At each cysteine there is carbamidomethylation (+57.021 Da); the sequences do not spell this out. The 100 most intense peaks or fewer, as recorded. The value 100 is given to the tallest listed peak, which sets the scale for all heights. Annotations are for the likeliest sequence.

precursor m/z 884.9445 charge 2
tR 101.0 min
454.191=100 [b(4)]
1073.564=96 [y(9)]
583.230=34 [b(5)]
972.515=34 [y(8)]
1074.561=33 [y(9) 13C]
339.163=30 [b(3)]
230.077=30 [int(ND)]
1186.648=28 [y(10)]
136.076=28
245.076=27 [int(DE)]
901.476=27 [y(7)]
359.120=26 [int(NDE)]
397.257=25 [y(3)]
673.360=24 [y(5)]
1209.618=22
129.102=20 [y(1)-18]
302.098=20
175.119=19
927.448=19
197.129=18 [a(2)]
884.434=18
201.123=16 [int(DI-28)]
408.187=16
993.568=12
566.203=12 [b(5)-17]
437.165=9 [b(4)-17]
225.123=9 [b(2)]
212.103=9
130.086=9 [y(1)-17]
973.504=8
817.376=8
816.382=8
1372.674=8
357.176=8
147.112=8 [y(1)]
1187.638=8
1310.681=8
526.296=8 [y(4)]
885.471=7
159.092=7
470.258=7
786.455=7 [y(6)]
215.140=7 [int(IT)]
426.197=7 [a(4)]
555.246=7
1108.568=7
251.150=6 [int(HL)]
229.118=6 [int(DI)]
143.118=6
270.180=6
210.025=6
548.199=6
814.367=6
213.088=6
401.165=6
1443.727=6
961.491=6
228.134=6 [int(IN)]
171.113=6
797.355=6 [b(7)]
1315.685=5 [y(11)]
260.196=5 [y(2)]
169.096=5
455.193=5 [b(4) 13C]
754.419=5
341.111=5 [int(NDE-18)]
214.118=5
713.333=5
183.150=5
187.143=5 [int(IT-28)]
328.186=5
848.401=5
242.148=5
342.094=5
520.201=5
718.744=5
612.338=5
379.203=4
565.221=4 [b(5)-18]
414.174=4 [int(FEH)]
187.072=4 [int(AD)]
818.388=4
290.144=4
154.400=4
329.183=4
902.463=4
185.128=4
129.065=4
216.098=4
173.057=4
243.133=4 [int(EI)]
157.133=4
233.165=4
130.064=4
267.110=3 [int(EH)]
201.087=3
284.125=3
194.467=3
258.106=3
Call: (-17.03)-QINDEITADIFEHLK
ID confidence: 99%
Other possibilities: none
Calculated monoisotopic mass: 1767.8679 Da; Share of listed intensity explained: 62%; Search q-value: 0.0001

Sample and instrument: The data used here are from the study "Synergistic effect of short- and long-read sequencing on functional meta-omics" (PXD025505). Experimental condition: organism: human gut metagenome; material: feces; clinical group: healthy; extract: protein fraction from sequential DNA/RNA/protein extraction, in-gel tryptic digest. Peptides were produced with trypsin as the protease. Spectra from Q Exactive HF.